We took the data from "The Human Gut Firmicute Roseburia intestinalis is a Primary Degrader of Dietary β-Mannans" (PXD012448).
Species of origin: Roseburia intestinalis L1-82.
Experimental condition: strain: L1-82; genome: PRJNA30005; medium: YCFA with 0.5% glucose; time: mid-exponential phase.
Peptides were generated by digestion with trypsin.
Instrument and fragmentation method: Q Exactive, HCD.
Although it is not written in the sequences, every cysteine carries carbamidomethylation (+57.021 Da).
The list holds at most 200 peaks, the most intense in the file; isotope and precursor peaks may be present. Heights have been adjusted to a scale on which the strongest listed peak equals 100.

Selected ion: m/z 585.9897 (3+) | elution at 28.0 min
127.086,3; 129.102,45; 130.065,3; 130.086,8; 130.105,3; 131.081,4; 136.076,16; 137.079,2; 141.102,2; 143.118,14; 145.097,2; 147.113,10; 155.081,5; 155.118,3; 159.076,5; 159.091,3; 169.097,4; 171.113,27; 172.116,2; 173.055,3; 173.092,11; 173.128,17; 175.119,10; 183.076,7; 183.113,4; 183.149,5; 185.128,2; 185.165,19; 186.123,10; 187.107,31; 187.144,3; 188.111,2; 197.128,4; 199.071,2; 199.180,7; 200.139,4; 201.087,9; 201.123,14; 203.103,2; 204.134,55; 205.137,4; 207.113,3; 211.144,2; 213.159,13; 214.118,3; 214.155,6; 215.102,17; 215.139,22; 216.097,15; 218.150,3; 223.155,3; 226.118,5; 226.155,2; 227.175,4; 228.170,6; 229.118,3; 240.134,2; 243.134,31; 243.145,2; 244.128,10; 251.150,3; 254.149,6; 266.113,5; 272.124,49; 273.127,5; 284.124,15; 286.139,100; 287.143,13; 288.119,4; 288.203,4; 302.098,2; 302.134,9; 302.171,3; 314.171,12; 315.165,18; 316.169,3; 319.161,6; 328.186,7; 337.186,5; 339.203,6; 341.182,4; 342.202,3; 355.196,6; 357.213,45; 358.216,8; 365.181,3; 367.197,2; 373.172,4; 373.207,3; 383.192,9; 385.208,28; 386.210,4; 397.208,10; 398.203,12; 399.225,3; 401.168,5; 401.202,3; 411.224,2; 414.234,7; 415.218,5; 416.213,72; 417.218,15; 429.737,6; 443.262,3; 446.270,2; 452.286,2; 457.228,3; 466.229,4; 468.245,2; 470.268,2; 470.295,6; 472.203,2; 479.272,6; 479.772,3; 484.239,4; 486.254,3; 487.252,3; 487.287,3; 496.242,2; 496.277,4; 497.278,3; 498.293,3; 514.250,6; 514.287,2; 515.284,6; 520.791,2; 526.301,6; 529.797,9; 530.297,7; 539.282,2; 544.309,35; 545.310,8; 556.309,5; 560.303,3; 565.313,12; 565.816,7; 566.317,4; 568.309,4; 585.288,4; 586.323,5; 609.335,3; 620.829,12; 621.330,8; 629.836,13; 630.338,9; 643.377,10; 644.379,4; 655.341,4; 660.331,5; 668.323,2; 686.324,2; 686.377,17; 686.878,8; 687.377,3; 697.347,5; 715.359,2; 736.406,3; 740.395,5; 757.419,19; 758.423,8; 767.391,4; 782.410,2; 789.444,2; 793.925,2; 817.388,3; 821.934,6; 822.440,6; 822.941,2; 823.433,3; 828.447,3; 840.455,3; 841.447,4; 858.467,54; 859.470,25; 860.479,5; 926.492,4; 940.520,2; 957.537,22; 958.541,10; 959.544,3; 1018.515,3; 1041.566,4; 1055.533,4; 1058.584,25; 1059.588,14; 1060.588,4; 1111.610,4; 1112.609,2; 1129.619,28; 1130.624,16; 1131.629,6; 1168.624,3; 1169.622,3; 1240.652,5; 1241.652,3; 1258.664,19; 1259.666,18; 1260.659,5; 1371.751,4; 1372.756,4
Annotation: 147.113 [y1 +K]; 204.134 [y2 +G]; 319.161 [y3 +D]; 416.213 [y4 +P]; 544.309 [y5 +K]; 643.377 [y6 +V]; 757.419 [y7 +N]; 858.467 [y8 +T]; 429.737 [y8++]; 957.537 [y9 +V]; 479.272 [y9++]; 1058.584 [y10 +T]; 529.797 [y10++]; 1129.619 [y11 +A]; 565.313 [y11++]; 1258.664 [y12 +E]; 629.836 [y12++]; 1371.751 [y13 +I]; 686.377 [y13++]; 821.934 [y16++ +GDV]; 171.113 [b2 +IG]; 286.139 [b3 +D]; 385.208 [b4 +V]; 498.293 [b5 +I]; 129.102 [y1-H2O]; 130.086 [y1-NH3]; 186.123 [y2-H2O]; 187.107 [y2-NH3]; 302.134 [y3-NH3]; 398.203 [y4-H2O]; 526.301 [y5-H2O]; 740.395 [y7-NH3]; 840.455 [y8-H2O]; 841.447 [y8-NH3]; 470.268 [y9-H2O++]; 1041.566 [y10-NH3]; 520.791 [y10-H2O++]; 1111.610 [y11-H2O]; 556.309 [y11-H2O++]; 1240.652 [y12-H2O]; 620.829 [y12-H2O++]; 367.197 [b4-H2O]; 143.118 [a2]; 357.213 [a4]; 470.295 [a5]; 145.097 [internal AT-CO]; 155.081 [internal AT-H2O]; 173.055 [internal GD]; 173.092 [internal AT]; 173.128 [internal TV-CO]; 183.076 [internal EA-H2O]; 183.113 [internal TV-H2O]; 185.165 [internal VI-CO]; 201.087 [internal EA]; 201.123 [internal TV]; 213.159 [internal VI]; 214.118 [internal NV]; 215.102 [internal DV]; 215.139 [internal IE-CO]; 216.097 [internal TN]; 226.155 [internal KP]; 228.170 [internal VK]; 243.134 [internal IE]; 272.124 [internal GDV]; 302.171 [internal TVT]; 314.171 [internal IEA]; 315.165 [internal VTN]; 328.186 [internal DVI]; 341.182 [internal KPD]; 342.202 [internal VIE]; 373.207 [internal ATVT]; 401.202 [internal EATV]; 414.234 [internal VTNV]; 415.218 [internal IEAT]; 443.262 [internal TNVK]; 457.228 [internal DVIE]; 130.105 [y1-H2O 13C]; 172.116 [b2 13C]; 188.111 [y2-NH3 13C]; 205.137 [y2 13C]; 273.127 [internal GDV 13C]; 287.143 [b3 13C]; 316.169 [internal VTN 13C]; 358.216 [a4 13C]; 386.210 [b4 13C]; 417.218 [y4 13C]; 479.772 [y9++ 13C]; 530.297 [y10++ 13C]; 545.310 [y5 13C]; 565.816 [y11++ 13C]; 566.317 [y11++ 13C2]; 621.330 [y12-H2O++ 13C]; 630.338 [y12++ 13C]; 644.379 [y6 13C]; 686.878 [y13++ 13C]; 687.377 [y13++ 13C2]; 758.423 [y7 13C]; 822.440 [y16++ 13C]; 822.941 [y16++ 13C2]; 859.470 [y8 13C]; 860.479 [y8 13C2]; 958.541 [y9 13C]; 959.544 [y9 13C2]; 1059.588 [y10 13C]; 1060.588 [y10 13C2]; 1112.609 [y11-H2O 13C]; 1130.624 [y11 13C]; 1131.629 [y11 13C2]; 1241.652 [y12-H2O 13C]; 1259.666 [y12 13C]; 1260.659 [y12 13C2]; 1372.756 [y13 13C]
Top hit: IGDVIEATVTNVKPDGK (prob. 99%)
Bonds covered: 16 of 16; Organism: Roseburia intestinalis; Measured neutral mass: 1754.947 Da; Stretches of unproven order: none